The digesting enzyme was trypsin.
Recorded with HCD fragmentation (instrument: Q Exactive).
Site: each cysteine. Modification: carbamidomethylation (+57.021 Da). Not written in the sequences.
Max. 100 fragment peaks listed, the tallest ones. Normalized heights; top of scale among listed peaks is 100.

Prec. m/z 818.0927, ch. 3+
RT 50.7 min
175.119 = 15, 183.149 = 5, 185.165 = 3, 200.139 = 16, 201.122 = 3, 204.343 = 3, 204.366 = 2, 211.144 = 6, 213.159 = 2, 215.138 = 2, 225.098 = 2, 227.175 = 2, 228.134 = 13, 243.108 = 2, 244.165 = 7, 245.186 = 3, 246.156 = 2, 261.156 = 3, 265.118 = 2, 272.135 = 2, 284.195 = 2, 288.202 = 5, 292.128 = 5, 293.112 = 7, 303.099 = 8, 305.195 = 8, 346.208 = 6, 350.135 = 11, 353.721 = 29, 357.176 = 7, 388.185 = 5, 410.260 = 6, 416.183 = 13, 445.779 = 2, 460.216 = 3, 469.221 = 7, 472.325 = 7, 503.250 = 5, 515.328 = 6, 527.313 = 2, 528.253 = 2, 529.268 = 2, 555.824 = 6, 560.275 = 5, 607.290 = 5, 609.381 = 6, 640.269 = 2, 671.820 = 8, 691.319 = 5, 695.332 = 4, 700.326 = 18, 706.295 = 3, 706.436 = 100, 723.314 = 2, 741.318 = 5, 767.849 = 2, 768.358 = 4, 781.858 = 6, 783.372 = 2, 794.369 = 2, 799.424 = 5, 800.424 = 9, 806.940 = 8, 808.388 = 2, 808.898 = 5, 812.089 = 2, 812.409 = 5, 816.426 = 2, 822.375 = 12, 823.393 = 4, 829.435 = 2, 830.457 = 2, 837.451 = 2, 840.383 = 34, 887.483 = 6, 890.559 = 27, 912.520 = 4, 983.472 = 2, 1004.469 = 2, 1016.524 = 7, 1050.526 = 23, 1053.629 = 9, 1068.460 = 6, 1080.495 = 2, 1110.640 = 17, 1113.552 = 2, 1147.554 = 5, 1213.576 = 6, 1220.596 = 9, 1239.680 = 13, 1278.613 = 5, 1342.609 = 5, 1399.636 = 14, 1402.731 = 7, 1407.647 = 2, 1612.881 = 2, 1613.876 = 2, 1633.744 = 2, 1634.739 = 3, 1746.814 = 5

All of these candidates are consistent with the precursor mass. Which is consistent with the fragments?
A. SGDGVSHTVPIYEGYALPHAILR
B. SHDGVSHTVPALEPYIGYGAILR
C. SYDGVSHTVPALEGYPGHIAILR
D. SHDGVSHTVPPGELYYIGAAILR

A = SGDGVSHTVPIYEGYALPHAILR. b and y ion matches: 33 for A, 5 for B, 3 for C and 5 for D.

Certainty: 99%
Matched peaks: y1 (175.119); y2 (288.202); y4 (472.325); y5 (609.381); y5++ (305.195); y6 (706.436); y6++ (353.721); y7++ (410.260); y8 (890.559); y8++ (445.779); y9 (1053.629); y9++ (527.313); y10 (1110.640); y10++ (555.824); y11 (1239.680); y12 (1402.731); y14 (1612.881); y14++ (806.940); b5 (416.183); b7 (640.269); b8 (741.318); b9 (840.383); b10++ (469.221); b11 (1050.526); b12 (1213.576); b12++ (607.290); b13 (1342.609); b13++ (671.820); b14 (1399.636); b14++ (700.326); b15++ (781.858); b16 (1633.744); b17 (1746.814); b8-H2O (723.314); b9-H2O (822.375); b10-H2O++ (460.216); b14-H2O++ (691.319); b16-H2O++ (808.388); precursor-H2O+++ (812.089); precursor-NH3+++ (812.409); internal PI-CO (183.149); internal TV (201.122); internal PI (211.144); internal SH (225.098); internal IL (227.175); internal YE-CO (265.118); internal GYA (292.128); internal YE (293.112); internal YEG (350.135); internal PIYE (503.250); y14 isotope (1613.876); b16 isotope (1634.739)